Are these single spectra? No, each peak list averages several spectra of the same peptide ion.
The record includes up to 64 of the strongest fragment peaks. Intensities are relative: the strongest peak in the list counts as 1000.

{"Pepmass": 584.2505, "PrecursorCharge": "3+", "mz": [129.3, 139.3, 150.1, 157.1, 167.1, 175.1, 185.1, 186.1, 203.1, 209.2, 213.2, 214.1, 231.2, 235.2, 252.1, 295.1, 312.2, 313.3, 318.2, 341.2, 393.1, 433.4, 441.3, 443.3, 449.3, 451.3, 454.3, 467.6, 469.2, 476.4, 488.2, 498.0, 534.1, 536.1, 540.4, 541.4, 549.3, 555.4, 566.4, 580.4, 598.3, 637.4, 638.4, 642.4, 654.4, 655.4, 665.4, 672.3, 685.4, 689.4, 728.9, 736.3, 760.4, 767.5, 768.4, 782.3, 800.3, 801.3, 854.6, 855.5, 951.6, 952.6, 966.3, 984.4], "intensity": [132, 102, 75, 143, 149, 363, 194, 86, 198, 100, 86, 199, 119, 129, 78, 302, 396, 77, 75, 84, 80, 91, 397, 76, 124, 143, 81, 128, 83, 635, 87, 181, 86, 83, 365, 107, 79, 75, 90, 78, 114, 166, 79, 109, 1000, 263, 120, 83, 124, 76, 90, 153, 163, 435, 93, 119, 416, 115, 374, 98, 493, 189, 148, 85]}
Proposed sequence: M(+15.99)M(+15.99)SSESDPSLNVEHR
Estimated probability: 99%
Explained intensity: 67% | Bond coverage: 13 of 14
Annotated peaks:
175.1 → y1
295.1 → b2
312.2 → y2
318.2 → y8(3+)
441.3 → y3
449.3 → b8(2+)
469.2 → b4
476.4 → y8(2+)
534.1 → y9(2+)
540.4 → y4
541.4 → y4 isotope
549.3 → b10(2+)
580.4 → b5-H2O
598.3 → b5
637.4 → y5-NH3
638.4 → y5-NH3 isotope
654.4 → y5
655.4 → y5 isotope
685.4 → y12(2+)
728.9 → y13(2+)
767.5 → y6
768.4 → y6 isotope
782.3 → b7-H2O
800.3 → b7
801.3 → b7 isotope
854.6 → y7
855.5 → y7 isotope
951.6 → y8
952.6 → y8 isotope
966.3 → b9-H2O
984.4 → b9

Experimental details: The specimen is from Zea mays. The peptide ions were fragmented by HCD. Expect fragment mass errors of up to 0.5 m/z.